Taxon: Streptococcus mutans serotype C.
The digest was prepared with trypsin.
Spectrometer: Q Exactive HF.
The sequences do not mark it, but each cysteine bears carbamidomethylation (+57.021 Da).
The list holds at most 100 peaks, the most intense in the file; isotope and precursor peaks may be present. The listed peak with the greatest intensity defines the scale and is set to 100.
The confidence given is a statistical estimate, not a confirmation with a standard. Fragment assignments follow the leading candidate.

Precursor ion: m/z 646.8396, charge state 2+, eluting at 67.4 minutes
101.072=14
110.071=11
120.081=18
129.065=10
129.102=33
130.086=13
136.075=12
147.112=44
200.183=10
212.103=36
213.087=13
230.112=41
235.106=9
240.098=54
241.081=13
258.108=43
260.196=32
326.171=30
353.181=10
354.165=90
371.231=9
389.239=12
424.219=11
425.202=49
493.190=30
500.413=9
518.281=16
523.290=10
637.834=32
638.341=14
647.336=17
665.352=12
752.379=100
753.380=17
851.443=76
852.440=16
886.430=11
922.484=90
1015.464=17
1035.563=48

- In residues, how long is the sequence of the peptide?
  Residues: 11.

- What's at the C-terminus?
  Lysine (K).

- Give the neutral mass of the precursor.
  It comes to 1291.665 Da, via (m/z − 1.00728) × 2.

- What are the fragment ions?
  101.072 = a1, 120.081 = immonium F, 129.102 = y1-H2O, 130.086 = y1-NH3, 147.112 = y1, 230.112 = a2, 235.106 = int(SF), 240.098 = b2-H2O, 241.081 = b2-NH3, 258.108 = b2, 260.196 = y2, 353.181 = b3-H2O, 354.165 = b3-NH3, 371.231 = y3-H2O, 389.239 = y3, 424.219 = b4-H2O, 425.202 = b4-NH3, 493.190 = int(SFEE), 518.281 = y4, 523.290 = b5-H2O, 637.834 = p-H2O(2+), 638.341 = p-H2O(2+) 13C, 665.352 = y5, 752.379 = y6, 753.380 = y6 13C, 851.443 = y7, 852.440 = y7 13C, 886.430 = b8-H2O, 922.484 = y8, 1015.464 = b9-H2O, 1035.563 = y9

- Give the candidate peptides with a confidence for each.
  QEIAVSFEEIK, 0.99

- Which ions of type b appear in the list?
  b2.

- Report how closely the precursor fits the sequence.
  m/z calculated: 646.8403. Resulting error: -1.0 ppm.

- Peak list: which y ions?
  y1, y2, y3, y4, y5, y6, y7, y8 and y9.